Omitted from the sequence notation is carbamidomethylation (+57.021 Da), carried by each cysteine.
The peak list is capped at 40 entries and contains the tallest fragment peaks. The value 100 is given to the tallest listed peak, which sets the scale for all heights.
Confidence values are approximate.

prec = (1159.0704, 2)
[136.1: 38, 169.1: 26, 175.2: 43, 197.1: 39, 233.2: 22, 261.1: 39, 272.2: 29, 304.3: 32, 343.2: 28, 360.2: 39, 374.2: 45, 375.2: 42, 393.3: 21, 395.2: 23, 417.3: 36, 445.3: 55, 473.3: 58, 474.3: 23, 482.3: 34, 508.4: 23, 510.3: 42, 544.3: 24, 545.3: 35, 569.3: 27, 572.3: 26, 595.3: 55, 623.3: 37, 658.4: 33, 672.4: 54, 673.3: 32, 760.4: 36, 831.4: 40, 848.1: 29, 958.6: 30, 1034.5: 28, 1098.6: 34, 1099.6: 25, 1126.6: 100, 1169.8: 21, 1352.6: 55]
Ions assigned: 175.2 is y1 +R, 304.3 is y2 +E, 417.3 is y3 +I, 545.3 is y4 +Q, 658.4 is y5 +L, 958.6 is y8 +SNV, 1126.6 is y10 +PA, 1352.6 is y12 +PE, 848.1 is y16(2+), 623.3 is b6, 595.3 is a6, 1034.5 is a11, 136.1 is imm(Y)
Candidates, best first:
1. LDSSGYPSSAPEPASNVLQIER | 90%
Modified residues: none
Elemental formula: C99H157N27O37
Precursor error: +1.2 ppm
Matched intensity: 38%
Cleavages seen: 9 of 21
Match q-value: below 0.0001
Residues the ladder does not order: L1-Y6, P7-A10, P11-E12, P13-A14, S15-V17

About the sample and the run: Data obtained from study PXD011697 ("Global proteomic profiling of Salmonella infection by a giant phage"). In terms of species, the sample is from Salmonella phage SPN3US. Sample details: material: cells; medium: M9CA medium with glucose. Protein digestion was performed with trypsin. MS instrument: Orbitrap Fusion Lumos. Low-resolution MS/MS; allow 0.5 m/z on fragment masses.